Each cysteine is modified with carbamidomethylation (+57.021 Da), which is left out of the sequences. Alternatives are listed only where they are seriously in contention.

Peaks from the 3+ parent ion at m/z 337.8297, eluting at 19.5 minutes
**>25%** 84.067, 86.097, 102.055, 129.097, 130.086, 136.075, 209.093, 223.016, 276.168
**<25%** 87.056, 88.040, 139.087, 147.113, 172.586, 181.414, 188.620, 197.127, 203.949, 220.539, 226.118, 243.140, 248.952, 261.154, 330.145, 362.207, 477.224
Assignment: NKYEDTNK (prob. 98%)
Modifications: none | Formula: C42H66N12O17 | Calculated mass: 1010.4669 Da | Precursor mass error: +0.4 ppm | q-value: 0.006 | Protein match: Pyruvate oxidase (spxB, Q54970) | Taxon: Streptococcus pneumoniae
Matched peaks:
147.113: y1
261.154: y2
362.207: y3
477.224: y4
130.086: y1-NH3
226.118: b2-NH3
87.056: a1
88.040: immonium D
102.055: immonium E
136.075: immonium Y

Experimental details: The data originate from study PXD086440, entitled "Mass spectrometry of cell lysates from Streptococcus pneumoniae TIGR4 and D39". Species listed for the study: Streptococcus pneumoniae TIGR4 and Streptococcus pneumoniae D39. Protein digestion was performed with trypsin. Instrument used: Q Exactive HF.